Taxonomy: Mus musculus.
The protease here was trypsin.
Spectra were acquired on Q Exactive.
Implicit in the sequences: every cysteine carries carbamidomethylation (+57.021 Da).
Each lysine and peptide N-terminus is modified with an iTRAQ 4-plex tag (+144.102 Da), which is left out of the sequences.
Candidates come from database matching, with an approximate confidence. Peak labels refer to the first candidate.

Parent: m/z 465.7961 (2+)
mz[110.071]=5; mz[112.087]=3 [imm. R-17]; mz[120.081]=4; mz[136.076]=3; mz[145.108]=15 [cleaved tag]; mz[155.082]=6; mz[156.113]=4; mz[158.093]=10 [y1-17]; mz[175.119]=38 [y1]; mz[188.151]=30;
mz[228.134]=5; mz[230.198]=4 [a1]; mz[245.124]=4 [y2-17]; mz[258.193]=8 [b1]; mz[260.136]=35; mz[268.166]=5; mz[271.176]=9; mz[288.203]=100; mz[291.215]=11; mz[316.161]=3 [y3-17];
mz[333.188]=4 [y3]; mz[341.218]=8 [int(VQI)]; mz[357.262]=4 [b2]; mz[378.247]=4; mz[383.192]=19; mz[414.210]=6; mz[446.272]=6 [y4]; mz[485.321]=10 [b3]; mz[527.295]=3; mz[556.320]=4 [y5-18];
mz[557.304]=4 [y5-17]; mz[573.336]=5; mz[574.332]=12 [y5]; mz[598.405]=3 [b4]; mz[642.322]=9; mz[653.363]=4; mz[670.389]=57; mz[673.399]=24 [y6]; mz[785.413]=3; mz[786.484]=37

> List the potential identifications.
LVQIASR
Certainty: very strong, 99%

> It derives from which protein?
Heterogeneous nuclear ribonucleoprotein U-like protein 2 (Hnrnpul2, Q00PI9), residues 520 to 526.

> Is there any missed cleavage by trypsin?
Count: 0.